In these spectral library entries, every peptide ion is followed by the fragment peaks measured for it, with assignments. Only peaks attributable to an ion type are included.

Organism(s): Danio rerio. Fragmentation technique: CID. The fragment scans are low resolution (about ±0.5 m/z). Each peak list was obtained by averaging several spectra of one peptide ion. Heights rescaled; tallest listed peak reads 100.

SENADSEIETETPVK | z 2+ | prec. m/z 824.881
343.00	38	y3
444.00	97	y4
445.00	29	y4 isotope
517.00	17	b5
573.20	21	y5
674.20	63	y6
675.20	26	y6 isotope
717.00	18	y13++
733.00	18	b7
803.20	67	y7
804.20	29	y7 isotope
815.60	100	parent-H2O++
846.20	19	b8
916.40	43	y8
917.40	23	y8 isotope
975.20	27	b9
1045.40	22	y9
1132.40	34	y10
1133.40	23	y10 isotope
1205.20	49	b11
1206.20	32	b11 isotope
1247.40	29	y11
1248.40	21	y11 isotope
1289.40	17	b12-NH3
1306.40	29	b12
1307.40	19	b12 isotope
1502.40	17	b14
Conf.: 99%

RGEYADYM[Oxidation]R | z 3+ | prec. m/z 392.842
136.00	7	Imm-Y
289.20	88	b5++
300.60	61	y4++
322.20	21	y2
327.20	8	y5-H2O++
336.20	13	y5++
343.20	15	b3
346.60	32	b6++
386.80	100	parent-H2O+++
428.20	16	b7++
485.20	38	y3
486.20	11	y3 isotope
506.20	85	b4
507.20	24	b4 isotope
577.40	31	b5
600.20	72	y4
601.20	25	y4 isotope
692.40	15	b6
Conf.: 99%

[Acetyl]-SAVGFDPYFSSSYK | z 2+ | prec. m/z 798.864
357.20	58	b4
484.40	19	y4
504.20	56	b5
505.20	18	b5 isotope
571.40	34	y5
572.40	14	y5 isotope
619.20	20	b6
699.00	25	y12++
718.60	23	y6
734.80	26	y13++
789.80	30	parent-H2O++
978.60	93	y8
979.60	51	y8 isotope
1026.40	16	b9
1093.60	100	y9
1094.60	79	y9 isotope
1113.60	22	b10
1114.60	14	b10 isotope
1240.60	24	y10
1297.80	55	y11
1298.80	43	y11 isotope
Conf.: 99%